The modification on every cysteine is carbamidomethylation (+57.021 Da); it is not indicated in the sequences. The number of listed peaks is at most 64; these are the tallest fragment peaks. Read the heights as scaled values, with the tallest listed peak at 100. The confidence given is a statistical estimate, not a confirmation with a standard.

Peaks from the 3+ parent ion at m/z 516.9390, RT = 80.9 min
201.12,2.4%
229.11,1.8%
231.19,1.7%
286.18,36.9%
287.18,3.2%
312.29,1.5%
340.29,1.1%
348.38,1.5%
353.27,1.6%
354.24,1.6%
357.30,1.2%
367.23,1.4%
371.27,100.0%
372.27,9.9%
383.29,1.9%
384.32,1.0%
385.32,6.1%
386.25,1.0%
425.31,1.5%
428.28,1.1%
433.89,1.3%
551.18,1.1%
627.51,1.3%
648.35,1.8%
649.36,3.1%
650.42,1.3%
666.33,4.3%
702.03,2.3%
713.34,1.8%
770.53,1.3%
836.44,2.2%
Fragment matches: 649.36 is y5-NH3 | 650.42 is y5-NH3 13C | 666.33 is y5 | 702.03 is b12 2+ | 836.44 is y7
Candidate: RILNSEGLDQEFK (90%)
Chemical formula: C67H109N19O23; Calculated mass: 1547.7944 Da; Explained intensity: 7%; Backbone bonds with an ion: 3 of 12; Measured neutral mass: 1547.795 Da

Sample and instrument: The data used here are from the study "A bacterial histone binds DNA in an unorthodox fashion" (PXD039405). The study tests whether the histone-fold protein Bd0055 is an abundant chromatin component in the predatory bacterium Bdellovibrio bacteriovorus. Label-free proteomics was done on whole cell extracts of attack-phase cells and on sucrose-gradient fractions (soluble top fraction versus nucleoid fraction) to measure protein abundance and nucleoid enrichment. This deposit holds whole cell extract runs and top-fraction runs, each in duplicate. The digestion used trypsin. MS2 fragmentation method: CID. Fragment tolerance: 0.5 m/z.